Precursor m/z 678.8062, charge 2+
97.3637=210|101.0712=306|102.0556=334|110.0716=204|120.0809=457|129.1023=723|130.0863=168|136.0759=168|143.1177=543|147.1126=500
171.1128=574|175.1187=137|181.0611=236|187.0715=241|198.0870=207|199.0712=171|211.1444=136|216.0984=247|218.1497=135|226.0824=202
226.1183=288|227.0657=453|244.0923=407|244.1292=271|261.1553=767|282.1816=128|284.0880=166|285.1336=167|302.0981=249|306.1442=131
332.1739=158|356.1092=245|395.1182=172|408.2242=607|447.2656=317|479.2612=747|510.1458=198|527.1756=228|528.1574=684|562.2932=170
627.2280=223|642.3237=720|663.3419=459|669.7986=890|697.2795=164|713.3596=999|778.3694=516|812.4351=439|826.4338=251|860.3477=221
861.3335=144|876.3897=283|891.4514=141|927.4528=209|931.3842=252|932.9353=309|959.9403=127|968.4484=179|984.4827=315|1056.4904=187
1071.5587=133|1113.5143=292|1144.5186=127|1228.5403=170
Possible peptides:
- QDEGDVAYAFNK (almost certain)
Mods: none; Molecular formula: C59H85N15O22; Calculated monoisotopic mass: 1355.5994 Da; Precursor error: -1.1 ppm; Intensity explained: 72%; Backbone bonds with an ion: 11 of 11; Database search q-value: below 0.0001; Protein match: Magnesium transporter MgtE (Pden_1386, A1B1U3); Protein positions: 251-262; Species: Paracoccus denitrificans; Order not fixed by the main ion series: none
Interpreted peaks:
* 101.0712 = a1
* 102.0556 = immonium E
* 120.0809 = immonium F
* 129.1023 = y1-H2O
* 130.0863 = y1-NH3
* 136.0759 = immonium Y
* 143.1177 = int(VA-CO)
* 147.1126 = y1
* 171.1128 = int(VA)
* 187.0715 = int(EG)
* 216.0984 = a2
* 226.0824 = b2-H2O
* 227.0657 = b2-NH3
* 244.0923 = b2
* 244.1292 = y2-NH3
* 261.1553 = y2
* 284.0880 = int(DEG-H2O)
* 302.0981 = int(DEG)
* 306.1442 = int(AYA)
* 356.1092 = b3-NH3
* 408.2242 = y3
* 479.2612 = y4
* 527.1756 = b5-H2O
* 528.1574 = b5-NH3
* 627.2280 = b6-NH3
* 642.3237 = y5
* 669.7986 = precursor-H2O^2
* 697.2795 = b7-H2O
* 713.3596 = y6
* 812.4351 = y7
* 860.3477 = b8-H2O
* 861.3335 = b8-NH3
* 927.4528 = y8
* 931.3842 = b9-H2O
* 984.4827 = y9
* 1113.5143 = y10
* 1228.5403 = y11

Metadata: Organism: Paracoccus denitrificans SD1. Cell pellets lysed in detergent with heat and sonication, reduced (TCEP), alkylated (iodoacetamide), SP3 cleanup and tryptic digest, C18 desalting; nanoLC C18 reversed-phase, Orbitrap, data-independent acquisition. The sample: material: cells. Digested with trypsin. Setup: Orbitrap Exploris 480, HCD.